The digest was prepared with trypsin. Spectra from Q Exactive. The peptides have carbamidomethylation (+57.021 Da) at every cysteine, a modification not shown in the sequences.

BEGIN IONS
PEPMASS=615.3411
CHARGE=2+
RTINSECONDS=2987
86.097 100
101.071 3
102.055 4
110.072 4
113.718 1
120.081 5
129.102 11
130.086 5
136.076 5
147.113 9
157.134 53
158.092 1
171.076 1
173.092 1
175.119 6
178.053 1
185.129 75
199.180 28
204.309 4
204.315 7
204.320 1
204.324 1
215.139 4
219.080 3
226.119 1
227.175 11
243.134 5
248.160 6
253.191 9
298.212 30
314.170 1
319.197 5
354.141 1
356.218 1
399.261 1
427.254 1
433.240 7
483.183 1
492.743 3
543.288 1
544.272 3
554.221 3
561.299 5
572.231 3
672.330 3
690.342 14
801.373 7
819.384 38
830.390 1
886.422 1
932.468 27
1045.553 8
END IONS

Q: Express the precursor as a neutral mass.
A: 1228.668 Da, i.e. (m/z − 1.00728) × 2.

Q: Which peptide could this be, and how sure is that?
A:
- ALLIEEQNATK | 99%

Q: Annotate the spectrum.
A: y1 +K 147.113, y2 +T 248.160, y3 +A 319.197, y4 +N 433.240, y5 +Q 561.299, y6 +E 690.342, y7 +E 819.384, y8 +I 932.468, y9 +L 1045.553, b2 +AL 185.129, b3 +L 298.212, y1-H2O 129.102, y1-NH3 130.086, y5-H2O 543.288, y5-NH3 544.272, y6-H2O 672.330, y7-H2O 801.373, a2 157.134, int AT 173.092, int LL-CO 199.180, int IE-CO 215.139, int LL 227.175, int IE 243.134, int LIE 356.218, immonium L/I 86.097, immonium Q 101.071, immonium E 102.055

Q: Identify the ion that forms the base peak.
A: m/z 86.097 represents immonium L/I, namely the immonium ion of leucine or isoleucine.

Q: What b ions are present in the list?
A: b2 and b3.